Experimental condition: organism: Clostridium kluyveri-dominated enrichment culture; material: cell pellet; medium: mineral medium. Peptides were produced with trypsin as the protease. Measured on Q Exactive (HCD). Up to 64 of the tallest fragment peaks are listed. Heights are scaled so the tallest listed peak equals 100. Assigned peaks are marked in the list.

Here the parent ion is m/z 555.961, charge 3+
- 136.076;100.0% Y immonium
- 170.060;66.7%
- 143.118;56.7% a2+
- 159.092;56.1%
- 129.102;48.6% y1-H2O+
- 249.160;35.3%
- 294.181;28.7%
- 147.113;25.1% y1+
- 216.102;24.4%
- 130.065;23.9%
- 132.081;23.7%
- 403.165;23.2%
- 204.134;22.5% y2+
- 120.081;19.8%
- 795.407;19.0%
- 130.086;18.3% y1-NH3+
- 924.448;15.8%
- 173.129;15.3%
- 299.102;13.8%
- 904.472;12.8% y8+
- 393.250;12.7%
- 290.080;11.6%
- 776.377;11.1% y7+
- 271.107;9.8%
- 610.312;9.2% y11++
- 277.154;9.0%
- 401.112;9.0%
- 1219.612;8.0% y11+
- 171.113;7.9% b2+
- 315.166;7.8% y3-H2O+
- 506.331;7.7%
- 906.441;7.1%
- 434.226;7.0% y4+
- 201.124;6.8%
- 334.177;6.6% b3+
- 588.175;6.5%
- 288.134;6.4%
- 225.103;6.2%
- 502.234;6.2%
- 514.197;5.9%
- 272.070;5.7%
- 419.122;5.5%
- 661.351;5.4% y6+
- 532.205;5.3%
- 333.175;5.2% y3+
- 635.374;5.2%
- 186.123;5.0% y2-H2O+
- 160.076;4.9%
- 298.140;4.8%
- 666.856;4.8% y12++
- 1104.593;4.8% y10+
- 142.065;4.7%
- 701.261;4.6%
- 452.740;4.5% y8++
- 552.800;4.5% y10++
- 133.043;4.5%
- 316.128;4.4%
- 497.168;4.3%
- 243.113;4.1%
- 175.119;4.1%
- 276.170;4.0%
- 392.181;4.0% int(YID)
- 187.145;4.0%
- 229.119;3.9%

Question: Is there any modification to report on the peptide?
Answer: No, there is none to report.

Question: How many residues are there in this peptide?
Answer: Its length is 15 residues.

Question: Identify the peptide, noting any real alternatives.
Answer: GLYIDSIKDNLTEGK
Confidence: 0.99